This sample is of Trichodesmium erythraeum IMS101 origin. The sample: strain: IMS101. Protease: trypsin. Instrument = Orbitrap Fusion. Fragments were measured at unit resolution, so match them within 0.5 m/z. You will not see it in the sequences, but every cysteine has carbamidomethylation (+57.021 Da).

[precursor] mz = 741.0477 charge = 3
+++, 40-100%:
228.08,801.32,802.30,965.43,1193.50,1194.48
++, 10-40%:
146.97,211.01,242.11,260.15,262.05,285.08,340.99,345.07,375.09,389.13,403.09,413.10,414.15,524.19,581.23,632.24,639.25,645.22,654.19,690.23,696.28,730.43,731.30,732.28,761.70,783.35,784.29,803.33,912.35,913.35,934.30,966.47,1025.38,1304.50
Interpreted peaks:
146.97	y1
260.15	y2
639.25	y5
696.28	y6
783.35	y7
912.35	y8
1025.38	y9
1193.50	y11
228.08	b2
242.11	y2-18
211.01	b2-17
375.09	y3 or b3
784.29	y7 isotope
913.35	y8 isotope
1194.48	y11 isotope
Candidate peptides:
#1 VQFIQFHQPALESGTYDLK - 99%
Chemical formula: C103H153N25O30
Calculated mass: 2220.1215 Da
Precursor error: -0.1 ppm
Share of listed intensity explained: 48%
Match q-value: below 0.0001
Source protein: Uncharacterized protein (Tery_1090, Q116W8)
Residues: 9-27
Taxon: Trichodesmium erythraeum